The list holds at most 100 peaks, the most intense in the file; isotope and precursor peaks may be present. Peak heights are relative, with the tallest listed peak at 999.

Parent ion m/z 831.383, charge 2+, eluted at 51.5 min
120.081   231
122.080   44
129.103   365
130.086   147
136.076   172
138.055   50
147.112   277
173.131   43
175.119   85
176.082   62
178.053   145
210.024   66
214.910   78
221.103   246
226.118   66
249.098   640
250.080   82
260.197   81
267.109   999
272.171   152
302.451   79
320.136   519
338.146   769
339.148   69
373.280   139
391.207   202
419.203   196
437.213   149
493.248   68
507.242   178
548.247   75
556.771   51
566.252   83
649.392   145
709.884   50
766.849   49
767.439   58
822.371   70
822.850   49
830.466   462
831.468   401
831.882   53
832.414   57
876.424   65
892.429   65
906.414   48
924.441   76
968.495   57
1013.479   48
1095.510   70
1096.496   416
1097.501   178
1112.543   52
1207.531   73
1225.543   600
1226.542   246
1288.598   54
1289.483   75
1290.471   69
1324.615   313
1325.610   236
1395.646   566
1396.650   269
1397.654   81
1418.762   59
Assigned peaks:
m/z 120.081: F immonium
m/z 129.103: y1-H2O
m/z 130.086: y1-NH3
m/z 147.112: y1
m/z 249.098: b2-H2O
m/z 260.197: y2
m/z 267.109: b2
m/z 320.136: b3-H2O
m/z 338.146: b3
m/z 339.148: b3 isotope
m/z 373.280: y3
m/z 419.203: b4-H2O
m/z 437.213: b4
m/z 548.247: b5-H2O
m/z 566.252: b5
m/z 649.392: y5
m/z 766.849: y13++
m/z 822.371: p-H2O++
m/z 924.441: y7
m/z 1096.496: y9
m/z 1097.501: y9 isotope
m/z 1207.531: y10-H2O
m/z 1225.543: y10
m/z 1226.542: y10 isotope
m/z 1289.483: b11
m/z 1324.615: y11
m/z 1325.610: y11 isotope
m/z 1395.646: y12
m/z 1396.650: y12 isotope
m/z 1397.654: y12 2nd isotope
Leading candidate: EHAVEGDC[Carbamidomethyl]DFQ[Deamidated]LLK 0.98
Modified residues: carbamidomethylation on C8 and deamidation on Q11 | Molecular formula: C71H108N18O26S | Share of listed intensity explained: 69% | Cleavages seen: 10 of 13 | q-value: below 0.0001 | Protein match: Alpha-2-HS-glycoprotein (AHSG, P02765) | Location: 107-120 | Protein's organism: Homo sapiens | Order taken from the database: G6-D7, C8-D9, F10-Q11

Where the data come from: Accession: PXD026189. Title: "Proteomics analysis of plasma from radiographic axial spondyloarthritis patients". Sample species: Homo sapiens. Sample details: material: depleted plasma; treatment: adalimumab; clinical group: axial spondyloarthritis, non-responder. The digesting enzyme was trypsin. Which instrument? Q Exactive HF.